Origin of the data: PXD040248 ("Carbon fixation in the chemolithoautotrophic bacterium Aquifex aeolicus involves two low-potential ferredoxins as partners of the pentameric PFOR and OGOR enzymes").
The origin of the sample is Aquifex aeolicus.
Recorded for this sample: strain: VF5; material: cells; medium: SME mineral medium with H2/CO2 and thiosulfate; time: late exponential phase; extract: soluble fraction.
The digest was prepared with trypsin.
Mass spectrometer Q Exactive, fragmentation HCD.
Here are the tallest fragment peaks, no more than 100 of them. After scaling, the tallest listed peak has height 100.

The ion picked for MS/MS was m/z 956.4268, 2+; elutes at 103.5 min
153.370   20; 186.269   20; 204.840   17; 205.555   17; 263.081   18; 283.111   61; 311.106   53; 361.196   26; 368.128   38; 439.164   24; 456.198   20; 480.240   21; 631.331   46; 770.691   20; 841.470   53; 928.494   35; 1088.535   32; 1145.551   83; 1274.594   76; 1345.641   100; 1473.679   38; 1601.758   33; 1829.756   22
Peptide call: M[+15.9949]YGAQAEGC[+57.0215]SPIAQAWR
Probability: 0.99
Formula: C81H122N24O26S2
Theoretical neutral mass: 1910.8404 Da
Intensity explained: 80%
Backbone bonds with an ion: 11 of 16
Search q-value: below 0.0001
Protein's organism: Aquifex aeolicus
Neutral mass: 1910.839 Da
Stretches of unproven order: M1-Y2, P11-I12, A13-A15, W16-R17
Peak labels: 283.111 a2 | 311.106 b2 | 361.196 y2 | 368.128 b3 | 439.164 b4 | 631.331 y5 | 841.470 y7 | 928.494 y8 | 1088.535 y9 | 1145.551 y10 | 1274.594 y11 | 1345.641 y12 | 1473.679 y13 | 1601.758 y15